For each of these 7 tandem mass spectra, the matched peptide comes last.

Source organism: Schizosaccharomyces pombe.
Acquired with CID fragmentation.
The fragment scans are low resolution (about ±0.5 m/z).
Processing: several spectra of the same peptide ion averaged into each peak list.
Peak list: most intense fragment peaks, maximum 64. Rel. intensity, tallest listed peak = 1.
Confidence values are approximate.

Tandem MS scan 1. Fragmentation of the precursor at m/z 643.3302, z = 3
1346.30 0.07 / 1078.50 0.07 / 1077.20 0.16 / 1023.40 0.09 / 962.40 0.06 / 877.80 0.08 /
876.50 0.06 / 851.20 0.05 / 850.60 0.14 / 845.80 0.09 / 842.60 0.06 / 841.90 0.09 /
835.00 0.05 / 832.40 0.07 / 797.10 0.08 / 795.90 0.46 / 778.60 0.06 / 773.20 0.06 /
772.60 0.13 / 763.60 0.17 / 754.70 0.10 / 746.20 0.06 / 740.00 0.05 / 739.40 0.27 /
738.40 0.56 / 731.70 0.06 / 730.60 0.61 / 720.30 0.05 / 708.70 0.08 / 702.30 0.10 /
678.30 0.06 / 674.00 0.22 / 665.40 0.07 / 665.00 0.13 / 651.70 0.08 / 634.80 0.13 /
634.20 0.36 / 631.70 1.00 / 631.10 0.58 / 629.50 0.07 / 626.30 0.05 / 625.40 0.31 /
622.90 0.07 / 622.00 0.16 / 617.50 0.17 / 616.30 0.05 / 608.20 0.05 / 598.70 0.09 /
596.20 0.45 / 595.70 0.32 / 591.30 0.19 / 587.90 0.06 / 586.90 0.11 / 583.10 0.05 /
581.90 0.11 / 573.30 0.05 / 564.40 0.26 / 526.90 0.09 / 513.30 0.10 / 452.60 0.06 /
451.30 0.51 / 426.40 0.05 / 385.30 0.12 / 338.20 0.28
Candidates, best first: {"DLGVQSEFSNLSSIIYR": "very high"}
Protein: Cullin-associated NEDD8-dissociated protein 1 (knd1, Q9P3A8) | Protein's organism: Schizosaccharomyces pombe
Assignments: 730.60 [b14-H2O^2]; 738.40 [y6]; 451.30 [y3]; 795.90 [b15^2]; 596.20 [b11^2]; 338.20 [y2]; 564.40 [y4]; 674.00 [b13-H2O^2]; 591.30 [y10-H2O^2]; 763.60 [y13-H2O^2]; 850.60 [y15^2]; 665.00 [y11^2]; 772.60 [y13^2]; 385.30 [b4]; 586.90 [b11-H2O^2]; 513.30 [b5]; 526.90 [y9^2]; 841.90 [y15-NH3^2 or y15-H2O^2]; 876.50 [b8]; 426.40 [y7^2]

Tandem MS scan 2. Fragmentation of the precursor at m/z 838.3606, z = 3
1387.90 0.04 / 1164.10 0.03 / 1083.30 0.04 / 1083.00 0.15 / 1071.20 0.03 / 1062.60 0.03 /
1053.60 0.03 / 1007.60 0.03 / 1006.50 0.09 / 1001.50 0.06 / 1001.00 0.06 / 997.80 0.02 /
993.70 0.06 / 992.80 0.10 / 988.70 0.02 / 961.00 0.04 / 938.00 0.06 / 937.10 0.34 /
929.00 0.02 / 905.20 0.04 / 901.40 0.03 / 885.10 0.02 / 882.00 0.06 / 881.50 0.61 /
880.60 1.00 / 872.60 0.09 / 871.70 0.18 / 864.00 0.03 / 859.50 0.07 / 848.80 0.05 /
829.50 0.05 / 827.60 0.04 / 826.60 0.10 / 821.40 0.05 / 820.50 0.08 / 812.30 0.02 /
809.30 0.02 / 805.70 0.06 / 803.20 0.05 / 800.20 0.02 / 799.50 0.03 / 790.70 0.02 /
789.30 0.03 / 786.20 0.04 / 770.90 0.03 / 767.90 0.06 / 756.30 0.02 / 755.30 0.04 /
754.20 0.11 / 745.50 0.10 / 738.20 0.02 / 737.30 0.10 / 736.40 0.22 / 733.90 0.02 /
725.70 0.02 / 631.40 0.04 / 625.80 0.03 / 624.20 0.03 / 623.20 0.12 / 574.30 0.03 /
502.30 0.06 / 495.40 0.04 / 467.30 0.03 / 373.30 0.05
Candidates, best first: {"EGYYQIPEHM(ox)NEFNNEEPTR": "very high"}
Protein: Alpha-1,2-mannosyltransferase alg9 (alg9, Q9P7Q9) | Protein's organism: Schizosaccharomyces pombe
Assignments: 880.60 [y14^2]; 937.10 [y15^2]; 736.40 [b6-H2O]; 871.70 [y14-H2O^2 or y14-NH3^2]; 623.20 [b5-H2O]; 754.20 [b6 or b12^2]; 992.80 [y16-NH3^2]; 737.30 [b6-H2O+i]; 745.50 [y6 or b12-H2O^2]; 1006.50 [y8]; 859.50 [y7]; 1001.00 [y16^2]; 502.30 [y4]; 631.40 [y5]; 624.20 [b5-H2O+i]; 1164.10 [y18^2]; 1071.20 [b17^2]; 1007.60 [y8+i]; 885.10 [b14^2]

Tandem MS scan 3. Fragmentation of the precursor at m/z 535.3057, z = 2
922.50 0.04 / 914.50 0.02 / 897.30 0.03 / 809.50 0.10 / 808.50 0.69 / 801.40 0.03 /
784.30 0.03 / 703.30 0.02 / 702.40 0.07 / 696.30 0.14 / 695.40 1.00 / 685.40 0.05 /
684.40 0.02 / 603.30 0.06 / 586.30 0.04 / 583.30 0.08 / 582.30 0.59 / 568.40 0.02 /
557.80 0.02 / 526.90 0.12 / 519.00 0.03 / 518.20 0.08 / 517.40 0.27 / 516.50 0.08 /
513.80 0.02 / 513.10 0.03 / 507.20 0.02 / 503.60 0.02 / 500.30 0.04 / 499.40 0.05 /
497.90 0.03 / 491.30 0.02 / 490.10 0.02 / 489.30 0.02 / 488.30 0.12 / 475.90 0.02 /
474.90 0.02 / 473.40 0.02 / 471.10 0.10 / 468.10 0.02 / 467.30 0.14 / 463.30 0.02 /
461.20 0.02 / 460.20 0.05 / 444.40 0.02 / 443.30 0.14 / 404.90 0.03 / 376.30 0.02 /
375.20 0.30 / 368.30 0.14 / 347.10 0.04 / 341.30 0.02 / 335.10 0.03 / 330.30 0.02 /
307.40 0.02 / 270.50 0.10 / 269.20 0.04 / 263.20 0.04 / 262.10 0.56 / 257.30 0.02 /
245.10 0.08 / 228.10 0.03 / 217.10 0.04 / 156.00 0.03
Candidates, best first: {"FNILDVVLH": "very high"}
Protein: Elongation factor 2 (eft201, O14460) | Protein's organism: Schizosaccharomyces pombe
Assignments: 695.40 [y6]; 808.50 [y7]; 582.30 [y5]; 262.10 [b2]; 375.20 [b3]; 696.30 [y6+i]; 467.30 [y4]; 368.30 [y3]; 488.30 [b4]; 809.50 [y7+i]; 245.10 [b2-NH3]; 583.30 [y5+i]; 702.40 [b6]; 603.30 [b5]; 685.40 [b6-NH3]; 922.50 [y8]; 586.30 [b5-NH3]; 269.20 [y2]; 801.40 [b7]; 404.90 [y7^2]; 156.00 [y1]; 914.50 [b8]; 489.30 [b4+i]; 376.30 [b3+i]; 684.40 [b6-H2O]; 703.30 [b6+i]; 468.10 [y4+i]

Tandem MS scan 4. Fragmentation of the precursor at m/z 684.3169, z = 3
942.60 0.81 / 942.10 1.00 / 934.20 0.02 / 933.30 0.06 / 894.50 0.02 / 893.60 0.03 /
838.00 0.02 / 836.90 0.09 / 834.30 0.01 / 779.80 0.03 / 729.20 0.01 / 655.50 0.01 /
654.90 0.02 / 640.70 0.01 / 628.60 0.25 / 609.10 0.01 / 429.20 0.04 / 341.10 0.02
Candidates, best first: {"APPLDTTFTC(cam)LFC(cam)NHEK": "high"}
Protein: Transcription elongation factor 1 homolog (SPAC1B3.02c, O13868) | Protein's organism: Schizosaccharomyces pombe
Assignments: 942.10 [y15^2]; 628.60 [y15^3]; 836.90 [y13^2]; 779.80 [y12^2]; 893.60 [y14^2]; 834.30 [y6]

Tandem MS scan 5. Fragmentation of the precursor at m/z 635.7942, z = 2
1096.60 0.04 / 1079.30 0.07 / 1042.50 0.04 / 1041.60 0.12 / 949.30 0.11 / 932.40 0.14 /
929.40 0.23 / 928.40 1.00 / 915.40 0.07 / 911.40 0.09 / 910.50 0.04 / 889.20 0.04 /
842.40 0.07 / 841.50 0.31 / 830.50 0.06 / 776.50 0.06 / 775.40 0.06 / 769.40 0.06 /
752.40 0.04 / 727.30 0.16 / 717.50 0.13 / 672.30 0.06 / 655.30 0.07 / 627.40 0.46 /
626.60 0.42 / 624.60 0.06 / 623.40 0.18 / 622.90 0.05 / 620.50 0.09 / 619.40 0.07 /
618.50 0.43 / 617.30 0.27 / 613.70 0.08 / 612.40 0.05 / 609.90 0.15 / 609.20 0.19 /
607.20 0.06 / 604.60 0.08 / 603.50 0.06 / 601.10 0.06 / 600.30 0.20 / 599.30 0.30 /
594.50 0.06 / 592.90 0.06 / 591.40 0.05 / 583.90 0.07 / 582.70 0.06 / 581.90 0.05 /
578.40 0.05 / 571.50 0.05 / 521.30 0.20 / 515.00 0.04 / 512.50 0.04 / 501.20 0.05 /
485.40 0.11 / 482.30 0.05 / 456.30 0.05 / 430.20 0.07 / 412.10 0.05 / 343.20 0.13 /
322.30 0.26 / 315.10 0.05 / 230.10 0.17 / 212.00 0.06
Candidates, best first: {"DNISNQNYFR": "very high"}
Protein: Intracellular protein transport protein uso1 (uso1, Q09857) | Protein's organism: Schizosaccharomyces pombe
Assignments: 928.40 [y7]; 626.60 [p-H2O^2]; 841.50 [y6]; 599.30 [y4]; 322.30 [y2]; 929.40 [y7+i]; 521.30 [y8^2]; 230.10 [b2]; 727.30 [y5]; 932.40 [b8-NH3]; 343.20 [b3]; 1041.60 [y8]; 485.40 [y3]; 949.30 [b8]; 911.40 [y7-NH3]; 655.30 [b6-NH3]; 842.40 [y6+i]; 430.20 [b4]; 672.30 [b6]; 212.00 [b2-H2O]; 769.40 [b7-NH3]; 578.40 [y9^2]; 315.10 [a3]; 412.10 [b4-H2O]; 1096.60 [b9]; 1042.50 [y8+i]; 910.50 [y7-H2O]

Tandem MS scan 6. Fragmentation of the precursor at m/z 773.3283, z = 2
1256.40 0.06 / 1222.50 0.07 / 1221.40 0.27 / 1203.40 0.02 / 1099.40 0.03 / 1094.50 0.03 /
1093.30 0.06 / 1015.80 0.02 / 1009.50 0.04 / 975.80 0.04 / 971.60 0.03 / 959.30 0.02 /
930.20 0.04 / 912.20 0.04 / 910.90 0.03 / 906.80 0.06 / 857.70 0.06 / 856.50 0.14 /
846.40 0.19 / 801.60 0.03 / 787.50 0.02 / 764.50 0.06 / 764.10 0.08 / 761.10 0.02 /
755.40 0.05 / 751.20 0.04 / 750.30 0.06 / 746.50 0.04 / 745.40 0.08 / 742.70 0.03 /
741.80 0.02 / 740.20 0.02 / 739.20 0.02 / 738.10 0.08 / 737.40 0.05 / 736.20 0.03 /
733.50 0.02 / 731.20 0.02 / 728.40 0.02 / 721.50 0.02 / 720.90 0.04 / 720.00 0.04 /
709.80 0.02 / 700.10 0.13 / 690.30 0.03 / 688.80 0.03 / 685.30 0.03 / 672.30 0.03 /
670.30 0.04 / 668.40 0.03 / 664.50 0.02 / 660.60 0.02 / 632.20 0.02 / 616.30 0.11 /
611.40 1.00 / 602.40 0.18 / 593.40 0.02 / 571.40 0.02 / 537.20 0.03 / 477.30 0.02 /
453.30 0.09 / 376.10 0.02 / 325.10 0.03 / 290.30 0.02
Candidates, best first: {"E(pyro)NVPDYTEYYDR": "very high"}
Protein: Elongation factor 2 (eft201, O14460) | Protein's organism: Schizosaccharomyces pombe
Assignments: 611.40 [y9^2]; 1221.40 [y9]; 846.40 [y6]; 602.40 [y9-H2O^2]; 700.10 [b6]; 616.30 [y4]; 453.30 [y3]; 745.40 [y5]; 1222.50 [y9+i]; 1093.30 [b9]; 1256.40 [b10]; 746.50 [y5+i]; 1009.50 [y7]; 930.20 [b8]; 1094.50 [b9+i]; 325.10 [b3]; 537.20 [b5]; 672.30 [a6]; 1203.40 [y9-H2O]; 290.30 [y2]

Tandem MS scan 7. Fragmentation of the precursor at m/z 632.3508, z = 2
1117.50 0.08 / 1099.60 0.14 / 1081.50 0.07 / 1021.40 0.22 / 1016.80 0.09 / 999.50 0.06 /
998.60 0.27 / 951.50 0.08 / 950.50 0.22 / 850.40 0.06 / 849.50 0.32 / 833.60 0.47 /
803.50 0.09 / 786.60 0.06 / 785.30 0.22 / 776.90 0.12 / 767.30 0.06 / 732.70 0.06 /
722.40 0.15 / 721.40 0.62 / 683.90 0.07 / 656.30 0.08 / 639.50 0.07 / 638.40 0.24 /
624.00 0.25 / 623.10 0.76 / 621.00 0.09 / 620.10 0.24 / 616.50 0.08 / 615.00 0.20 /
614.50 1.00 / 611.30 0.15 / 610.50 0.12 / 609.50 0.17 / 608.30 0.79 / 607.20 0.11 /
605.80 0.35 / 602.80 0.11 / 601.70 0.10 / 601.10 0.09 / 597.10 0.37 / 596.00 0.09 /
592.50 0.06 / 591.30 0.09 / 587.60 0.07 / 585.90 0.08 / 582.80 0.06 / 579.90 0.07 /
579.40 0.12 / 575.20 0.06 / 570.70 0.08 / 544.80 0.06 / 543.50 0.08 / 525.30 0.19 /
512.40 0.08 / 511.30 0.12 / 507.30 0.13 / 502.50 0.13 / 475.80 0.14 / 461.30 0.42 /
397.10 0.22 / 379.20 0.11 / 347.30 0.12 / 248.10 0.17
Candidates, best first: {"ELATQIFNVTK": "very high"}
Protein: ATP-dependent rRNA helicase spb4 (spb4, O74764) | Protein's organism: Schizosaccharomyces pombe
Assignments: 608.30 [y5]; 623.10 [p-H2O^2]; 721.40 [y6]; 461.30 [y4]; 849.50 [y7]; 998.60 [b9-H2O]; 638.40 [b6-H2O]; 950.50 [y8]; 785.30 [b7-H2O]; 397.10 [b4-H2O]; 1021.40 [y9]; 525.30 [b5-H2O]; 248.10 [y2]; 722.40 [y6+i]; 1099.60 [b10-H2O]; 475.80 [y8^2]; 511.30 [y9^2]; 347.30 [y3]; 591.30 [y5-NH3]; 803.50 [b7]; 951.50 [y8+i]; 656.30 [b6]; 639.50 [b6-H2O+i]; 850.40 [y7+i]